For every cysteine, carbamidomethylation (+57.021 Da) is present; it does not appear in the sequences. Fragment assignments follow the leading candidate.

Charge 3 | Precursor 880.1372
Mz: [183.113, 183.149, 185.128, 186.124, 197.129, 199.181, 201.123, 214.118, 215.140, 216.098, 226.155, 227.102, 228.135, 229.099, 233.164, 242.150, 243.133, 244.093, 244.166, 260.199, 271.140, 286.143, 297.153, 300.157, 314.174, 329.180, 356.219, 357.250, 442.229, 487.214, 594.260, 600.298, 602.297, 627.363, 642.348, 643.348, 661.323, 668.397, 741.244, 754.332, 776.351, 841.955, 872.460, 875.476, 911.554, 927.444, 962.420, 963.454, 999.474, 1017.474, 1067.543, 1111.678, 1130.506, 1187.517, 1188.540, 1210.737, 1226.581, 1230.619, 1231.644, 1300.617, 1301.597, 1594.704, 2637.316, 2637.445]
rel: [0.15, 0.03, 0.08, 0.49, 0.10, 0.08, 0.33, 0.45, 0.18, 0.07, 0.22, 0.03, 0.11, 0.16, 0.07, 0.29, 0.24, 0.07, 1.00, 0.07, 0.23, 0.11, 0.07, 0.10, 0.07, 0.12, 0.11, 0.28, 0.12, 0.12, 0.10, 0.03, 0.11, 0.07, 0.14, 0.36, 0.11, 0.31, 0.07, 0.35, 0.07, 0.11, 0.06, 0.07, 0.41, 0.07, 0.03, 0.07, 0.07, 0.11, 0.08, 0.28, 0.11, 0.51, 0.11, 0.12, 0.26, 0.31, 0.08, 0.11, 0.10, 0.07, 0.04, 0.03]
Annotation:
| m/z | ion |
|---|---|
| 244.166 | y2 +PK |
| 357.250 | y3 +L |
| 911.554 | y8 |
| 1111.678 | y10 +SI |
| 1210.737 | y11 +V |
| 186.124 | b2 +GK |
| 487.214 | b5 +DAD |
| 600.298 | b6 +I |
| 1130.506 | b11 |
| 1187.517 | b12 +G |
| 594.260 | b12++ |
| 1300.617 | b13 +I |
| 226.155 | y2-H2O |
| 244.093 | internal ADG |
| 300.157 | internal ADI |
| 314.174 | internal ALE |
| 329.180 | internal ITN |
| 356.219 | internal LEI |
| 442.229 | internal QALE |
Best hit: GKDADITNEADGIQVSIQALEILPK (highly likely)
PTMs: none | Precursor mass error: +1.4 ppm | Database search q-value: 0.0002

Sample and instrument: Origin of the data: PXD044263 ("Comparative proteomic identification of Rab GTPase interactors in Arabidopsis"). The analysed material came from Arabidopsis thaliana. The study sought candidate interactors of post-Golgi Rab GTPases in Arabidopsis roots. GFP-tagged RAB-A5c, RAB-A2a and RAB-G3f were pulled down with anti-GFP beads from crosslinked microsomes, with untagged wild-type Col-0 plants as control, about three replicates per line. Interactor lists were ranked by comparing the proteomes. Protein cleavage by trypsin. Measurements were performed with Q Exactive as the instrument.